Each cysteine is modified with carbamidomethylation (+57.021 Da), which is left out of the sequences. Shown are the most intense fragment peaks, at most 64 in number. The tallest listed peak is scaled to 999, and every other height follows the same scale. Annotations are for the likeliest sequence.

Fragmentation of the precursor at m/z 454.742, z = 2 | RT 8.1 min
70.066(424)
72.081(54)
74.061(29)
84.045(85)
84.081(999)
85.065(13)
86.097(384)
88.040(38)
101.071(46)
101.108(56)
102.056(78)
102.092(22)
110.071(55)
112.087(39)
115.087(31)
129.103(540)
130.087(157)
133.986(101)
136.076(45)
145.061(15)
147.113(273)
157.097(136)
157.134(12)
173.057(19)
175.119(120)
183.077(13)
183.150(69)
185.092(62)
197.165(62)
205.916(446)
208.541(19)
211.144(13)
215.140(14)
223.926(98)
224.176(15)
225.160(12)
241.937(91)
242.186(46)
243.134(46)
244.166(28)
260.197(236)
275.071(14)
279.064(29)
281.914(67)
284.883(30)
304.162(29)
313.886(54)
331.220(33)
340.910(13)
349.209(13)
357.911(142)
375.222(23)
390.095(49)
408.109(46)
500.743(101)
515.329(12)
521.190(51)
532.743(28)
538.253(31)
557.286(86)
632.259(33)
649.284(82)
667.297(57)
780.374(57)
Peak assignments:
147.113 → y1
260.197 → y2
375.222 → y3
538.253 → y4
667.297 → y5
780.374 → y6
242.186 → b2
649.284 → b5
129.103 → y1-18
130.087 → y1-17
224.176 → b2-18
225.160 → b2-17
632.259 → b5-17
101.108 → a1
390.095 → internal EM(+31.99)D-18
408.109 → internal EM(+31.99)D
521.190 → internal LEM(+31.99)D
84.045 → immonium E-18
84.081 → immonium K-17
86.097 → immonium L/I
88.040 → immonium D
102.056 → immonium E
Sequence: KLEM(+31.99)DLK (very likely, 90%)
Mods: dioxidation on M4; Calculated monoisotopic mass: 907.4685 Da; Protein's organism: Homo sapiens; Order not shown by the fragments: none

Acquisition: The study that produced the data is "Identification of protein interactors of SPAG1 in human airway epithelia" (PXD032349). The sample under study is from Homo sapiens. Proteins were digested with trypsin. Spectra were acquired by HCD fragmentation; the instrument was Q Exactive HF.